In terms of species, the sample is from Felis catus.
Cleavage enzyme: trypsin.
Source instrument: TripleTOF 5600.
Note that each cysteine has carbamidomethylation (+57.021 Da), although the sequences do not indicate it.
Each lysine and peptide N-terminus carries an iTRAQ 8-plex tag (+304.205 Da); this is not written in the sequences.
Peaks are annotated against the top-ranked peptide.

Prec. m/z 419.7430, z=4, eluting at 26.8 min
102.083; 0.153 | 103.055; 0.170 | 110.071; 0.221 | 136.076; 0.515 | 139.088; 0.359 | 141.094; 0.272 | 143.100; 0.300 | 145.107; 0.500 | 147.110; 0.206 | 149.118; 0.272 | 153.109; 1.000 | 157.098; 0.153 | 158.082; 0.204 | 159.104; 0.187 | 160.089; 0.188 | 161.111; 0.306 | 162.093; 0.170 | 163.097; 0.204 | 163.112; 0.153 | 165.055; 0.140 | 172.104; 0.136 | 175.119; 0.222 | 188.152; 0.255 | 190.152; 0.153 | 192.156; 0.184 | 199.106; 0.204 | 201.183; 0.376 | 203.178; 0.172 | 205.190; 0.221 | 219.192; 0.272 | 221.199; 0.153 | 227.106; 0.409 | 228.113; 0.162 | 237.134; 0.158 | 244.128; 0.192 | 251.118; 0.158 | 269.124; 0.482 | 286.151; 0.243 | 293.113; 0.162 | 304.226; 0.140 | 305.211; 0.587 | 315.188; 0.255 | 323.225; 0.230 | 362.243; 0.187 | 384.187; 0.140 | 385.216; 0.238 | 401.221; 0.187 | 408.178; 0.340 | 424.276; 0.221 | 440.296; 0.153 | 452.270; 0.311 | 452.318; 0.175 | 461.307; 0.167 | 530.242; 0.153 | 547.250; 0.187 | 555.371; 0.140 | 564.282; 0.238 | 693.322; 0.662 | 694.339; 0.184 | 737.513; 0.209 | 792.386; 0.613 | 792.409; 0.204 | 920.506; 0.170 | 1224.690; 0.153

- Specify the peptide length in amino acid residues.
  8 amino acid residues.

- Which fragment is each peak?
  693.322 → y5
792.386 → y6
305.211 → intact tag
136.076 → immonium Y
408.178 → y3
564.282 → y4
547.250 → y4-NH3
293.113 → y2-H2O
1224.690 → y7

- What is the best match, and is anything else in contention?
  FKVERPEY (confidence 0.99)